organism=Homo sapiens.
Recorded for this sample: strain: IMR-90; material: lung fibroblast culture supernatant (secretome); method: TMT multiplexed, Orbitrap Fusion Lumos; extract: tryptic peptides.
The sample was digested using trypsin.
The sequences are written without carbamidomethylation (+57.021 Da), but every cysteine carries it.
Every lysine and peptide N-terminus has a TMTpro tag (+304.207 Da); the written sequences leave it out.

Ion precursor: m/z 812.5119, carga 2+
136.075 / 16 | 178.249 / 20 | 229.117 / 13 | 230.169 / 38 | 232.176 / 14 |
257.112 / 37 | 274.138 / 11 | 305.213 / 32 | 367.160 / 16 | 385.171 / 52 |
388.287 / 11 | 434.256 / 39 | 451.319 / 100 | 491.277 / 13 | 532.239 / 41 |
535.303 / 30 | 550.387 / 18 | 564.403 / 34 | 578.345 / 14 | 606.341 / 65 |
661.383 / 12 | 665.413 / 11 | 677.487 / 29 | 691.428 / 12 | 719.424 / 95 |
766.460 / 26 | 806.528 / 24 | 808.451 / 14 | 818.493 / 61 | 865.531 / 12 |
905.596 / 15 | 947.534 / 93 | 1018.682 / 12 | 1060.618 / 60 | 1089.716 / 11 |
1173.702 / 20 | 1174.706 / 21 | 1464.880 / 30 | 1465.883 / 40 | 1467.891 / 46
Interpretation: Q(+0.98)TALVELLK (very strong)
Modifications: deamidation on Q1; Elemental formula: C62[13C]14H132N12[15N]4O21; Error: -0.7 ppm; Matched intensity: 62%; Organism: Bos taurus; Order taken from the database: none
Fragment annotation:
451.319 → y1
719.424 → b4
947.534 → b6
606.341 → b3
818.493 → b5
1060.618 → b7
434.256 → b1
564.403 → y2
305.213 → cleaved tag
535.303 → b2
677.487 → y3
806.528 → y4
1174.706 → b8 isotope
1173.702 → b8
905.596 → y5
578.345 → a3
229.117 → internal VE
1018.682 → y6
691.428 → a4
1089.716 → y7